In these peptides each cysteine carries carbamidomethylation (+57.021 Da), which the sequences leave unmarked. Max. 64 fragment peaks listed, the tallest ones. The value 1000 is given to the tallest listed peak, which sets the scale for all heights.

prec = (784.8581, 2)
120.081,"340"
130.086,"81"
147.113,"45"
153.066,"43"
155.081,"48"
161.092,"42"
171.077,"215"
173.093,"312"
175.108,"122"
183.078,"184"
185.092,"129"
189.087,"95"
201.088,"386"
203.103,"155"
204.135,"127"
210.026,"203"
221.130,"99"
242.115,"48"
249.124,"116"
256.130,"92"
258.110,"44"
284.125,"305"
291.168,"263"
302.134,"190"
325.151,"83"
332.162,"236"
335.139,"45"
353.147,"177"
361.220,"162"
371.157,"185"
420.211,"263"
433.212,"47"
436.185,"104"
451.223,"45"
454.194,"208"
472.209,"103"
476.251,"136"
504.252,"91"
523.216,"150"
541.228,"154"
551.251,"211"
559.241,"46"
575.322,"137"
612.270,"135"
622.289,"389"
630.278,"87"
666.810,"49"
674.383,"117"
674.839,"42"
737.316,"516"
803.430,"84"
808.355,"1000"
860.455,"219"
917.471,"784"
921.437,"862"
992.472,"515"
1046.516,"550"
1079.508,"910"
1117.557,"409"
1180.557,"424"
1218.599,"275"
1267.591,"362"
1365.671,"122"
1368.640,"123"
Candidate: EATSTSALADAMESGK
Probability correct: 99%
Modifications: none | Chemical formula: C62H105N17O28S | Error: -1.2 ppm | Backbone bonds with an ion: 14 of 15 | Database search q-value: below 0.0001 | Residues the ladder does not order: E1-A2
Marked peaks:
- 130.086: y1-17
- 147.113: y1
- 161.092: TS-28 internal
- 171.077: TS-18 internal
- 173.093: a2
- 183.078: b2-18
- 189.087: TS internal
- 201.088: b2
- 204.135: y2
- 258.110: ADA internal
- 284.125: b3-18
- 291.168: y3
- 302.134: b3
- 371.157: b4-18
- 420.211: y4
- 472.209: b5-18
- 551.251: y5
- 559.241: b6-18
- 622.289: y6
- 630.278: b7-18
- 737.316: y7
- 808.355: y8
- 921.437: y9
- 992.472: y10
- 1079.508: y11
- 1180.557: y12
- 1267.591: y13
- 1368.640: y14
Likely also present: TTFTAEGGEVVDSVR [z=2] - b2 203.103, y3 361.220, b4 451.223, y4 476.251, y6 674.383, y7 803.430, y8 860.455, y9 917.471, y10 1046.516, y11 1117.557, y12 1218.599, y13 1365.671

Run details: Proteins were subjected to digestion with trypsin. Data were collected on Q Exactive.